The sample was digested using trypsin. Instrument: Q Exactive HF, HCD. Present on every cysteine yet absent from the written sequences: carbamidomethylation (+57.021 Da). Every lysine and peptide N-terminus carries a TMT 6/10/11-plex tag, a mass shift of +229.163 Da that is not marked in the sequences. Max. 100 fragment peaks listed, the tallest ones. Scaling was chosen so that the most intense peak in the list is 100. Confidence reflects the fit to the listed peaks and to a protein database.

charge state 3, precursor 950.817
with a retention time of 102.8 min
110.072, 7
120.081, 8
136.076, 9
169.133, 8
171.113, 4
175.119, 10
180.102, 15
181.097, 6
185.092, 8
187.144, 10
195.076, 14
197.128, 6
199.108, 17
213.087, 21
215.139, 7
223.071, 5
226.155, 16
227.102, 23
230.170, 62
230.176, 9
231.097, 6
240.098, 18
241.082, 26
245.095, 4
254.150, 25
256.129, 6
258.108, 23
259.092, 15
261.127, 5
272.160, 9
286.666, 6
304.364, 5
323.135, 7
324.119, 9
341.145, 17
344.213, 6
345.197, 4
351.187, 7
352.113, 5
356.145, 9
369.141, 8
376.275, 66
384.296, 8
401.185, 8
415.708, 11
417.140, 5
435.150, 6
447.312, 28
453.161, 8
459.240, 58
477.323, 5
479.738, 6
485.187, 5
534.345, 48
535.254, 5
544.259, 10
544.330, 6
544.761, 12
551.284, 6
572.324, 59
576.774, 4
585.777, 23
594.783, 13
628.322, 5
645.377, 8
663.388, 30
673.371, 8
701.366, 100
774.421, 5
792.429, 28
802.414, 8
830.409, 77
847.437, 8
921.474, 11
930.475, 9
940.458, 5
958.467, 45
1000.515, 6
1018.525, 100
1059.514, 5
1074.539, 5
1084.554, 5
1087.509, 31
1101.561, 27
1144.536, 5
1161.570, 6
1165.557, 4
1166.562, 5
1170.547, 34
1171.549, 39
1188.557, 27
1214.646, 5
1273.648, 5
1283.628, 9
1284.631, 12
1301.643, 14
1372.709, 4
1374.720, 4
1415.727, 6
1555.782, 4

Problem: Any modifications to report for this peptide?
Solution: Yes. Reportable: oxidation on M14.

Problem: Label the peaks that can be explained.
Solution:
376.275,y1
447.312,y2
534.345,y3
663.388,y4
792.429,y5
921.474,y6
1018.525,y7
1165.557,y8
344.213,b1
459.240,b2
572.324,b3
701.366,b4
830.409,b5
958.467,b6
1087.509,b7
1188.557,b8
1301.643,b9
645.377,y4-H2O
774.421,y5-H2O
1000.515,y7-H2O
1101.561,y8-CH4SO
1214.646,y9-CH4SO
1372.709,y11-CH4SO
940.458,b6-H2O
1170.547,b8-H2O
1283.628,b9-H2O
544.330,a3
673.371,a4
802.414,a5
930.475,a6
1059.514,a7
1273.648,a9
171.113,int LG
187.144,int TL-CO
197.128,int TL-H2O
199.108,int PE-CO
213.087,int ET-H2O
215.139,int TL
227.102,int PE
231.097,int ET
240.098,int EQ-H2O
241.082,int EE-H2O
245.095,int M(ox)P
254.150,int LGT-H2O
258.108,int EQ
259.092,int EE
261.127,int IM(ox)
272.160,int LGT
356.145,int PEE
485.187,int PEEE
230.170,cleaved tag
1166.562,y8 M+1
1171.549,b8-H2O M+1
1284.631,b9-H2O M+1

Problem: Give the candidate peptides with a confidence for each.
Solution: NDIEEQETLLGTIM(ox)PEEESAK (prob. 0.99)

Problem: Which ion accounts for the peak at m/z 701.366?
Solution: The signal at m/z 701.366 is annotated b4: the first 4 residues (NDIE), charge 1+.

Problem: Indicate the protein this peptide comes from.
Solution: DNA repair protein RAD50 (RAD50, Q92878), residues 766 to 786.

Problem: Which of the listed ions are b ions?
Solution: b1, b2, b3, b4, b5, b6, b7, b8 and b9.